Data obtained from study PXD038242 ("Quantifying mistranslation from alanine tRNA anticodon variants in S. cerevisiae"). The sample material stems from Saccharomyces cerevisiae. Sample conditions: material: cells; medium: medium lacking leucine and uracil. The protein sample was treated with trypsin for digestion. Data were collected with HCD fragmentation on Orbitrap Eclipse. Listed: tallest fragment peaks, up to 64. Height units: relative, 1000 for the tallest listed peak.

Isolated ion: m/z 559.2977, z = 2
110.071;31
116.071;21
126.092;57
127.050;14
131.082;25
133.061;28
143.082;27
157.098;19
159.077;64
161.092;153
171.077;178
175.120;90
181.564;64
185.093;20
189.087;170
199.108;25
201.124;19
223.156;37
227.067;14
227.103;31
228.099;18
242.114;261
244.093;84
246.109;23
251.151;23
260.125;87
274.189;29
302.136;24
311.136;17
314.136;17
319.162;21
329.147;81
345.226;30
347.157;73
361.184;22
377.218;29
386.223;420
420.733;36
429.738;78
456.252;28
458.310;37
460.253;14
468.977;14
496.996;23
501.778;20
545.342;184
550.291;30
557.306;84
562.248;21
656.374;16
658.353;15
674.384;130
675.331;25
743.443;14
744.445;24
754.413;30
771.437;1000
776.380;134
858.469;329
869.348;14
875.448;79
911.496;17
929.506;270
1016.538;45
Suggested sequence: TSASPESLK(+42.01)R (0.99)
Modifications: acetylation on K9; Chemical formula: C46H80N14O18; Calculated monoisotopic mass: 1116.5775 Da; Matched intensity: 82%; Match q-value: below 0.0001; Neutral mass: 1116.581 Da; Order taken from the database: none
Peak labels:
126.092 → imm. K(ac)-NH3
131.082 → internal SA-CO
157.098 → internal SP-CO
159.077 → internal SA
161.092 → a2
171.077 → b2-H2O
175.120 → y1
185.093 → internal SP
189.087 → b2
199.108 → internal PE-CO
201.124 → internal SL
227.103 → internal PE
228.099 → internal SAS-H2O
242.114 → b3-H2O
246.109 → internal SAS
260.125 → b3
314.136 → internal SPE
319.162 → a4
329.147 → b4-H2O
345.226 → y2
347.157 → b4
377.218 → y6-H2O^2
386.223 → y6^2
420.733 → y7-H2O^2
429.738 → y7^2
456.252 → y8-H2O^2
458.310 → y3
545.342 → y4
550.291 → prec-H2O^2
656.374 → y5-H2O
674.384 → y5
754.413 → y6-NH3
771.437 → y6
858.469 → y7
911.496 → y8-H2O
929.506 → y8
1016.538 → y9
Probable co-eluting peptide: DQVTLEEER (2+, m/z 559.77): b2 244.093, y4 562.248, y5 675.331, y6 776.380, y7 875.448